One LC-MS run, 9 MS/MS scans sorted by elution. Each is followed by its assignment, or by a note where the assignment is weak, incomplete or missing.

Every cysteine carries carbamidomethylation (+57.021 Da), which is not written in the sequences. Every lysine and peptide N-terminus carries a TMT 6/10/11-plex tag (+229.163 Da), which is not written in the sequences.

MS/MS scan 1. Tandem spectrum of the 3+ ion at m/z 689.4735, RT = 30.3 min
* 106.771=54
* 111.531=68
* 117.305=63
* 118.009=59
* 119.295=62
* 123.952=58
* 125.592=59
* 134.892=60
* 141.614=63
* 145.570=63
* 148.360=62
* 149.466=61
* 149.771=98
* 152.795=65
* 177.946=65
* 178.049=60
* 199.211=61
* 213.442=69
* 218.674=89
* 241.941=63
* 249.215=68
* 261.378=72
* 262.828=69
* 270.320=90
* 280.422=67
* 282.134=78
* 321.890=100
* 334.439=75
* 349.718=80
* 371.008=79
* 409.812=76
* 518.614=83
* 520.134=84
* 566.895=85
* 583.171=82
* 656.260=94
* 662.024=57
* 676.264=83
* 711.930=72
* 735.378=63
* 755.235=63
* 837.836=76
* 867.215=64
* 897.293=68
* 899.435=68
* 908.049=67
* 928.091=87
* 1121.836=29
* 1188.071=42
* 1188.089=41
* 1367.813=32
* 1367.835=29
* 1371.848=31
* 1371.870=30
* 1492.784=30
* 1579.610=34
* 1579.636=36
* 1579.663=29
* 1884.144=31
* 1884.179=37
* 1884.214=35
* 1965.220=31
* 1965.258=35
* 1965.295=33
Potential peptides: no peptide assigned
Observed mass: 2065.399 Da

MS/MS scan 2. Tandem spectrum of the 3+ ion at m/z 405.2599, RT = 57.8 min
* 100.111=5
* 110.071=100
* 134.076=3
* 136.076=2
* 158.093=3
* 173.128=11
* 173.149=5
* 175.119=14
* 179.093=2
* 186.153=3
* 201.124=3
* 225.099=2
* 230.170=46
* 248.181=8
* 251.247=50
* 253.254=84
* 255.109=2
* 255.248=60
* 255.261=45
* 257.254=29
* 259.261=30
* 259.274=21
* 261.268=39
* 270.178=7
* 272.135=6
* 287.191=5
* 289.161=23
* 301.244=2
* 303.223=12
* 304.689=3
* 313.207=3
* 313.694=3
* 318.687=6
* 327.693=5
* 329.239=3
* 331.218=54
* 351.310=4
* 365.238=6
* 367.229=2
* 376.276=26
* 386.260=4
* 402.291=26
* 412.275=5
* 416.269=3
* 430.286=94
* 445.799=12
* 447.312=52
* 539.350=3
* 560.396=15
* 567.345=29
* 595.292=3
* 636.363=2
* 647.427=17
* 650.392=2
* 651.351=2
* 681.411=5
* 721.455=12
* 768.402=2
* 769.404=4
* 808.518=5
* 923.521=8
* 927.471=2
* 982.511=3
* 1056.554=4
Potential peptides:
1) TVHSLAK (95%)
Share of listed intensity explained: 48%
Protein: Multifunctional protein CAD (MGAL_10B027327, A0A8B6FPV1)
Observed mass: 1212.758 Da
Assigned peaks:
110.071,imm(H)
173.128,int SL-CO
201.124,int SL
225.099,int HS
230.170,whole tag
303.223,a1
318.687,b4-H2O++
327.693,b4++
331.218,b1
376.276,y1
402.291,a2
412.275,b2-H2O
430.286,b2
447.312,y2
539.350,a3
560.396,y3
567.345,b3
636.363,b4-H2O
647.427,y4

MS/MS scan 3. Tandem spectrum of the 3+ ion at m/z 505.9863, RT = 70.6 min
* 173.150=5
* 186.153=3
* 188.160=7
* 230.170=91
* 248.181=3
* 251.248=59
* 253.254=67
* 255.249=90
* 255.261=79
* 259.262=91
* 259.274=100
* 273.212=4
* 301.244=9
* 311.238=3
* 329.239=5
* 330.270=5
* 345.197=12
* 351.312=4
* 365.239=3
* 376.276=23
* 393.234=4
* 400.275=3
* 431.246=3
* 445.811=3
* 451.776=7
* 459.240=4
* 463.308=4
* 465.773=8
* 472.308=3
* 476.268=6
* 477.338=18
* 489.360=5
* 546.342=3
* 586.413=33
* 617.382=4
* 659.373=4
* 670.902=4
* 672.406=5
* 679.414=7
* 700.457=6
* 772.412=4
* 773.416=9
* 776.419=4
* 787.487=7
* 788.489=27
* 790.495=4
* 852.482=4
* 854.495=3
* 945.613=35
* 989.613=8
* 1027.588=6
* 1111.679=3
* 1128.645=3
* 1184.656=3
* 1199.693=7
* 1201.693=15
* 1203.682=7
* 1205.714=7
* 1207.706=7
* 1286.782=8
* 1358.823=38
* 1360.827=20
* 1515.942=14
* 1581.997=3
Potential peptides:
1) DNKNPLK (90%)
Share of listed intensity explained: 20%
Observed mass: 1514.937 Da
Assigned peaks:
230.170,whole tag
345.197,b1
376.276,y1
431.246,a2
459.240,b2
465.773,b4++
489.360,y2
586.413,y3
700.457,y4
1027.588,b5
1515.942,p

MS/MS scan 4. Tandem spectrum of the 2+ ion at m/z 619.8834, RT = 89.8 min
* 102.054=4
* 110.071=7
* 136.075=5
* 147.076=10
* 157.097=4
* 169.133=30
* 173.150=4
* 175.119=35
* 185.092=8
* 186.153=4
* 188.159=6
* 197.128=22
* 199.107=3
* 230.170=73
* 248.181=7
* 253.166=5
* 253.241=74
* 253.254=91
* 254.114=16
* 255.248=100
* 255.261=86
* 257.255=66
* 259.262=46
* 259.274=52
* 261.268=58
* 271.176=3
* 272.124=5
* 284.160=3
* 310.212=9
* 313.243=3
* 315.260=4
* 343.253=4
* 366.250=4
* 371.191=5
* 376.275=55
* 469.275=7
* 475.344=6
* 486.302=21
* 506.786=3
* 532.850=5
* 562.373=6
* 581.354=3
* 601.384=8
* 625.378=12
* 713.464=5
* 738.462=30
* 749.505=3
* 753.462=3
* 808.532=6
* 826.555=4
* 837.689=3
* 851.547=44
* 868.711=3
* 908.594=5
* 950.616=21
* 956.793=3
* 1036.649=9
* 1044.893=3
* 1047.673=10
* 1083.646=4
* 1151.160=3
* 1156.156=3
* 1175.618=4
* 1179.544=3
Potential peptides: unknown
Observed mass: 1237.752 Da

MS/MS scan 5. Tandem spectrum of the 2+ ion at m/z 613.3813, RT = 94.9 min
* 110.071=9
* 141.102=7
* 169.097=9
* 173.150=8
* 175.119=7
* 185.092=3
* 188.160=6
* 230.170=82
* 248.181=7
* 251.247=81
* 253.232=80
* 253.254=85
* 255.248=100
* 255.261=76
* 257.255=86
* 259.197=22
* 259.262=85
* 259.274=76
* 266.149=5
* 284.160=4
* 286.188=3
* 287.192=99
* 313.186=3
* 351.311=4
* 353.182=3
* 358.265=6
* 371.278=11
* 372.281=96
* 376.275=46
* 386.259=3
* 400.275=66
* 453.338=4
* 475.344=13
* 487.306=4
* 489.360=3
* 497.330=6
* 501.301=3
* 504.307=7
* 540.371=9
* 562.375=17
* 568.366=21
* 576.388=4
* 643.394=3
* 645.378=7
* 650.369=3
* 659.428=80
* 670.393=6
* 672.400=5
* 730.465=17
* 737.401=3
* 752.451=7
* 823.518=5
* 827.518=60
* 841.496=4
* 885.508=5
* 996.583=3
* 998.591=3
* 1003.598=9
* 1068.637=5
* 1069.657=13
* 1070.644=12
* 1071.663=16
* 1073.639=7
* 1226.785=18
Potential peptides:
1) GLSYSIK (70%)
Observed mass: 1224.748 Da
Assigned peaks:
230.170,whole tag
259.197,a1
287.192,b1
358.265,y1-H2O
372.281,a2
376.275,y1
400.275,b2
487.306,b3
489.360,y2
576.388,y3
650.369,b4
737.401,b5

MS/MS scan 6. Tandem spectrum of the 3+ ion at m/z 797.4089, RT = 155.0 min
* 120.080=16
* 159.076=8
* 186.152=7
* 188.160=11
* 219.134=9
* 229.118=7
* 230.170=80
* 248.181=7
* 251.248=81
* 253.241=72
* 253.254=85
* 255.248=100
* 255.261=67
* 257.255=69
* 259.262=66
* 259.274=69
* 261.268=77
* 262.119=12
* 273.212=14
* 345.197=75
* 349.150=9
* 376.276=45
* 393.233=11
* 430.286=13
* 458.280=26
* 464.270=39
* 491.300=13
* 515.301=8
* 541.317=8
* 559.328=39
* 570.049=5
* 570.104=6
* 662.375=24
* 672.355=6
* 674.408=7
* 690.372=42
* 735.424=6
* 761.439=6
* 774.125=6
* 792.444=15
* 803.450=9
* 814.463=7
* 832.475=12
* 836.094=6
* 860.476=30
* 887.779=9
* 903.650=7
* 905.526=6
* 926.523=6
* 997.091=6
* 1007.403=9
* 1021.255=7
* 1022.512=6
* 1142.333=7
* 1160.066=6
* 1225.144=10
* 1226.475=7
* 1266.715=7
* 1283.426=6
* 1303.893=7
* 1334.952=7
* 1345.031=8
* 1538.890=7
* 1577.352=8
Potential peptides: none found
Observed mass: 2389.205 Da

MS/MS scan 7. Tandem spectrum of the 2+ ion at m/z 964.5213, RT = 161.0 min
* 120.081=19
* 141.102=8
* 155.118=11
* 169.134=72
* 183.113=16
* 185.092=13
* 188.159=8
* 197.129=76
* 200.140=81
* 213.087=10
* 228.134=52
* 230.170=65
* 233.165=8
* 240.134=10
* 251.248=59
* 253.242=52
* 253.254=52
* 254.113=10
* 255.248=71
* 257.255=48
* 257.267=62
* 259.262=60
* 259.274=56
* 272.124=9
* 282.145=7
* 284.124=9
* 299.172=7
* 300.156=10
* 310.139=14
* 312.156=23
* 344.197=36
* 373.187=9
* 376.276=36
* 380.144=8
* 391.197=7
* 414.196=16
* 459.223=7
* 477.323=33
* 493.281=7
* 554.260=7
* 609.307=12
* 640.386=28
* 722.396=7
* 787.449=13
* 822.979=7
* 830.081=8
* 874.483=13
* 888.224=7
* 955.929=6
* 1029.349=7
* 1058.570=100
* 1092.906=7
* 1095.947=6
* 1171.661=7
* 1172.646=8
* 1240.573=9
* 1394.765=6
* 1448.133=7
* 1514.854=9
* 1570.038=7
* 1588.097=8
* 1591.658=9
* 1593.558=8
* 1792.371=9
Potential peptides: no reliable match
Observed mass: 1927.028 Da

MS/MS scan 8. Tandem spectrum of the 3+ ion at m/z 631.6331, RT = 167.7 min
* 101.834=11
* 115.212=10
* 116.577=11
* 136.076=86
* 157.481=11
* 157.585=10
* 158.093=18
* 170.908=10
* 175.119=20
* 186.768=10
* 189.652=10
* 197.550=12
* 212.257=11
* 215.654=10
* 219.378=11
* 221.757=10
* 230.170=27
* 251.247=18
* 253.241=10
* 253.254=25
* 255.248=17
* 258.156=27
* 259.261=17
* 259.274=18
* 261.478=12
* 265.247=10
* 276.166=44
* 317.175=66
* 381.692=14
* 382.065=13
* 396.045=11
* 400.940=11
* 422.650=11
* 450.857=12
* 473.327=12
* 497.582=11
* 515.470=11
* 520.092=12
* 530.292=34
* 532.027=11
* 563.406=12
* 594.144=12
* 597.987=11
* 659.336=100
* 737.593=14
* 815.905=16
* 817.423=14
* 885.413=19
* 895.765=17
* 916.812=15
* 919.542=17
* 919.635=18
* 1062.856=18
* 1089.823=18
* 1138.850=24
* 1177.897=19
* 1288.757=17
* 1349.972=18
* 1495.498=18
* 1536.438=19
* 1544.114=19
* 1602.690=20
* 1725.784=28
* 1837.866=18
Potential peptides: unassigned
Observed mass: 1891.877 Da

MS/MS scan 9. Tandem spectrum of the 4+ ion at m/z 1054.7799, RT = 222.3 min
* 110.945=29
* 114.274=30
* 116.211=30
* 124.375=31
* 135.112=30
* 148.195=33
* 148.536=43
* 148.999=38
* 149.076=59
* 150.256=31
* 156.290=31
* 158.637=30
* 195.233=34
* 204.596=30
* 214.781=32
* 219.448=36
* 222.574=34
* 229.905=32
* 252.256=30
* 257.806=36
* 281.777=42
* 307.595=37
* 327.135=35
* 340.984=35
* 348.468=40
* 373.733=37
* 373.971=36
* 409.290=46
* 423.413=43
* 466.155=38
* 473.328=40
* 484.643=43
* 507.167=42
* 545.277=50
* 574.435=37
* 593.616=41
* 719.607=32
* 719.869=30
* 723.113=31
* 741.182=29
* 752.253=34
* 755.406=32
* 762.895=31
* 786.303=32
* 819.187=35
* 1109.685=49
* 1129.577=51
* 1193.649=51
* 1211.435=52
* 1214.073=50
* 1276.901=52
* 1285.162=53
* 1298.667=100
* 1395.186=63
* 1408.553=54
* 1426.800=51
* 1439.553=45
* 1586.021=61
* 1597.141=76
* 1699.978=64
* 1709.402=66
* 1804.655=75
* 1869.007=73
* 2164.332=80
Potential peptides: unknown
Observed mass: 4215.090 Da

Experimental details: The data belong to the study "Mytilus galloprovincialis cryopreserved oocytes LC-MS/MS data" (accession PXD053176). Taxonomy: Mytilus galloprovincialis. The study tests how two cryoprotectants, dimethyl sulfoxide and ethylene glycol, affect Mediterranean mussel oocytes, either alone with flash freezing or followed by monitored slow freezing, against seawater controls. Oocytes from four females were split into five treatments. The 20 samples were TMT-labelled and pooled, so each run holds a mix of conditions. Sample conditions: material: oocytes; multiplexed conditions: seawater control, DMSO 1.5 M, ethylene glycol 1.5 M, each cryoprotectant with flash freezing or monitored slow freezing; fraction: 6. Digest: trypsin. MS/MS acquired on LTQ Orbitrap Elite.